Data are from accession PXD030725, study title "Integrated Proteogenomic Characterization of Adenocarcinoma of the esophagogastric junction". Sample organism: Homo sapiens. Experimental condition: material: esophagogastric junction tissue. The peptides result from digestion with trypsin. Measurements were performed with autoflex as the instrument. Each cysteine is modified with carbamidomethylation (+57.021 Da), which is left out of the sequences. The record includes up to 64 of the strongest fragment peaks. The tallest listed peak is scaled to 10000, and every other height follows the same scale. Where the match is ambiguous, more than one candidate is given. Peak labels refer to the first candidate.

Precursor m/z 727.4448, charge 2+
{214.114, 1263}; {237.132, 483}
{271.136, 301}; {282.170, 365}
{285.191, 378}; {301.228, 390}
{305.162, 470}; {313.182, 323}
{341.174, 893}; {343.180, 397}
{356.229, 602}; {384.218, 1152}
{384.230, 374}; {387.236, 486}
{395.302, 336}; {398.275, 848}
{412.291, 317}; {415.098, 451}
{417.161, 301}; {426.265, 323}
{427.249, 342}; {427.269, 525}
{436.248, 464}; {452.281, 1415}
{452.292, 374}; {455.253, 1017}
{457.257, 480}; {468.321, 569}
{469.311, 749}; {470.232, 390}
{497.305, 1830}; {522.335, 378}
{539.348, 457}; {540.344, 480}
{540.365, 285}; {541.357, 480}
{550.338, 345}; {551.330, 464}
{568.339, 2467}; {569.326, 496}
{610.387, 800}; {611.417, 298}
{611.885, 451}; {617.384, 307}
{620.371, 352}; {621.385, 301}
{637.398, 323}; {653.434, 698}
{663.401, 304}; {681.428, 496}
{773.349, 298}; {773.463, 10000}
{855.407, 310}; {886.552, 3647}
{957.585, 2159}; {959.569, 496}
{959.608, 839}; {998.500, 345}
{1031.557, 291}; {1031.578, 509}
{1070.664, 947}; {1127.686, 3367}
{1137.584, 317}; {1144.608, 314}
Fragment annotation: {"214.11": "b3", "305.16": "y2-NH3", "356.23": "a5", "384.22": "b5", "387.24": "y7²⁺", "452.28": "int(PGLAL)", "469.31": "a6", "497.31": "b6", "540.34": "a7", "550.34": "b7-H2O", "568.34": "b7", "653.43": "a8", "681.43": "b8", "773.46": "y7", "886.55": "y8", "957.59": "y9", "1070.66": "y10", "1127.69": "y11"}
Call: AAALGLALPGLALFR, 90%
PTMs: none
Formula: C69H116N18O16
Error: -4.6 ppm
Explained intensity: 62%
From protein: Antigen peptide transporter 1 (TAP1, Q03518)
Position in protein: 100-114
Protein's organism: Homo sapiens
Precursor neutral mass: 1452.875 Da
Order not fixed by the main ion series: P9-R15